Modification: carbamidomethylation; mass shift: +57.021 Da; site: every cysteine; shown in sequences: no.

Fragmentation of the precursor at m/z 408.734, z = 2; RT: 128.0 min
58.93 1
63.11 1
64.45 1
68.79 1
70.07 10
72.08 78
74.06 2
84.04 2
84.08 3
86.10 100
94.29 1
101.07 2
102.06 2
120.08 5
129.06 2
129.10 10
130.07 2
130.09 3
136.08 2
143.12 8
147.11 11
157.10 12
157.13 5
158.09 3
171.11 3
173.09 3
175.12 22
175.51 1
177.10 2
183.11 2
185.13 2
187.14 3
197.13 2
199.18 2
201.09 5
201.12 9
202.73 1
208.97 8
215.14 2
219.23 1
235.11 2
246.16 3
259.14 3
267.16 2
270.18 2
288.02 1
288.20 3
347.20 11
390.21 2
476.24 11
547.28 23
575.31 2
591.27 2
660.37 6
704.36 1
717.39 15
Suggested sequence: VGLAEATR
Assignment confidence: confident, 99%
Competing matches: n/a
Mods: none | Elemental formula: C34H61N11O12 | Monoisotopic mass: 815.4501 Da | Bond coverage: 6 of 7 | From protein: Cathepsin D (A0ABI7W5T3) | Species: Felis catus | Neutral mass: 815.453 Da | Stretches of unproven order: A6-T7
Labelled peaks:
175.12,y1
347.20,y3
476.24,y4
547.28,y5
660.37,y6
717.39,y7
157.10,b2
270.18,b3
158.09,y1-17
259.14,y2-17
129.10,a2
143.12,GL-28 internal
157.13,LA-28 internal
171.11,GL internal
173.09,AT internal
185.13,LA internal
201.09,AE internal
72.08,V immonium
74.06,T immonium
84.04,E-18 immonium
86.10,L/I immonium
102.06,E immonium

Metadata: The sample was obtained from Felis catus. Experimental condition: material: brain tissue; health: healthy. The digest was prepared with trypsin. Instrument: Q Exactive HF; fragmentation: HCD.